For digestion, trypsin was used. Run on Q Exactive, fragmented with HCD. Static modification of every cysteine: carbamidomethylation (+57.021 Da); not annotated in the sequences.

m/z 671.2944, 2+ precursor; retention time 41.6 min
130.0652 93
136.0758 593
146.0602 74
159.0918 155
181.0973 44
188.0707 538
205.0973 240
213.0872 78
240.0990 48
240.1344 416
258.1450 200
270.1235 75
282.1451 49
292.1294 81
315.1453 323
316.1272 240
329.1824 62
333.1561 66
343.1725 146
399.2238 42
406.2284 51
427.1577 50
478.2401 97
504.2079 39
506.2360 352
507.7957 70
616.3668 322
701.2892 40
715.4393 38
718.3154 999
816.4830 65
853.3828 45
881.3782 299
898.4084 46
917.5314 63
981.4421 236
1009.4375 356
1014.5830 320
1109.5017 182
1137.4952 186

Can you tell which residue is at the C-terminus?
Tryptophan (W)

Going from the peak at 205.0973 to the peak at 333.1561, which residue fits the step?
The gap is 128.0588, which matches glutamine (Q), residue mass 128.0586.

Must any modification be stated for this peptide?
No modification to report.

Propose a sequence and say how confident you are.
RGEYPDYQQW (99%)

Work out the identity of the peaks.
136.08 is immonium Y, 159.09 is immonium W, 205.10 is y1, 213.09 is int(PD), 292.13 is int(YQ), 315.15 is y2-H2O, 316.13 is y2-NH3, 333.16 is y2, 343.17 is b3, 478.24 is a4, 504.21 is int(PDYQ), 506.24 is b4, 701.29 is b6-NH3, 718.32 is b6, 853.38 is a7, 881.38 is b7, 981.44 is a8, 1009.44 is b8, 1109.50 is a9, 1137.50 is b9